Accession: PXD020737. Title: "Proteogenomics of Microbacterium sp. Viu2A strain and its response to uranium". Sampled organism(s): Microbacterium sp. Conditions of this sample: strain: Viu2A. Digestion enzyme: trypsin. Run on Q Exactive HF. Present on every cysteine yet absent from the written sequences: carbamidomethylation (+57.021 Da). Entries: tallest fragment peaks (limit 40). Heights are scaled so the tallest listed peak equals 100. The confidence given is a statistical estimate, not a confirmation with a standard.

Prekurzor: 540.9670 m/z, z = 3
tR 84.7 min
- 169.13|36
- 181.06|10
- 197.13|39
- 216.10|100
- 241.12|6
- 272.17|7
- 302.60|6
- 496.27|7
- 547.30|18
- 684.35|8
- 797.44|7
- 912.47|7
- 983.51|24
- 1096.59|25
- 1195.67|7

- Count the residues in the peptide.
  14 residues long.

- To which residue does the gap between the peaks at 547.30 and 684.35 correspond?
  The observed gap, 137.05, agrees with the residue mass of histidine (H), 137.06.

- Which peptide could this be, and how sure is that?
  SQIPVIADIHFQPR [99%]

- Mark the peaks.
  169.13: internal PV-CO; 197.13: internal PV; 216.10: b2; 272.17: y2; 496.27: internal PVIAD; 547.30: y4; 684.35: y5; 797.44: y6; 912.47: y7; 983.51: y8; 1096.59: y9; 1195.67: y10

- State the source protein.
  Flavodoxin-dependent (E)-4-hydroxy-3-methylbut-2-enyl-diphosphate synthase (ispG, A0ACD4B218, Microbacterium maritypicum), residues 88 to 101.

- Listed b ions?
  b2.

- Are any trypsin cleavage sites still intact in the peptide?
  Count: 0.

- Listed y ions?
  y2, y4, y5, y6, y7, y8, y9 and y10.